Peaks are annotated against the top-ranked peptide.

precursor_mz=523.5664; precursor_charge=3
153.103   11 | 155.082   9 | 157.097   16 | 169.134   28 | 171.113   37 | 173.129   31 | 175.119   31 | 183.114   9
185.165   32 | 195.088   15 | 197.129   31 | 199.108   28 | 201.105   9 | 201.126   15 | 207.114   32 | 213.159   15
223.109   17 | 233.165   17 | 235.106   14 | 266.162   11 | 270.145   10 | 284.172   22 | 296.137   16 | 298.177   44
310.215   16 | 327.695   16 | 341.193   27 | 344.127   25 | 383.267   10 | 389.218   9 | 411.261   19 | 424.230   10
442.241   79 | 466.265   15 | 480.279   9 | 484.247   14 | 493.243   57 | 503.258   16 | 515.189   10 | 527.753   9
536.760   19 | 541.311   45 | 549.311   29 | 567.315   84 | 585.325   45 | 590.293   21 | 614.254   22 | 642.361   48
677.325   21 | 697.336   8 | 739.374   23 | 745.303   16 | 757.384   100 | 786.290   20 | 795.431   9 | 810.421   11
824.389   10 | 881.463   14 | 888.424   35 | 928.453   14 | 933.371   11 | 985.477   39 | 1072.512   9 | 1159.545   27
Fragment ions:
175.119 y1+
235.106 a2+
389.218 y3+
503.258 y4+
515.189 b4+
527.753 y9++
590.293 y5+
614.254 b5+
677.325 y6+
745.303 b6+
824.389 y7+
Top hit: FDDHVMFSSNVDR [90%]
PTMs: none
Chemical formula: C67H97N19O23S
Intensity explained: 12%
Backbone bonds with an ion: 8 of 12
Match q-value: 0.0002
Measured neutral mass: 1567.677 Da

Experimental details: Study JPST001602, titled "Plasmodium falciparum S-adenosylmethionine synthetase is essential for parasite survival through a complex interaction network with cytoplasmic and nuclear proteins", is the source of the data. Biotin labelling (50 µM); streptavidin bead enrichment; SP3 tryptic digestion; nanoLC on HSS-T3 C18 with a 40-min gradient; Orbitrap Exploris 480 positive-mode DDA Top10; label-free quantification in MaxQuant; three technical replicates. The sample: organism: Plasmodium falciparum; strain: NF54; extract: streptavidin pull-down of biotinylated proteins; method: nanoLC-MS/MS Orbitrap Exploris 480 DDA positive mode. Proteolysis: trypsin. Which fragmentation method? HCD.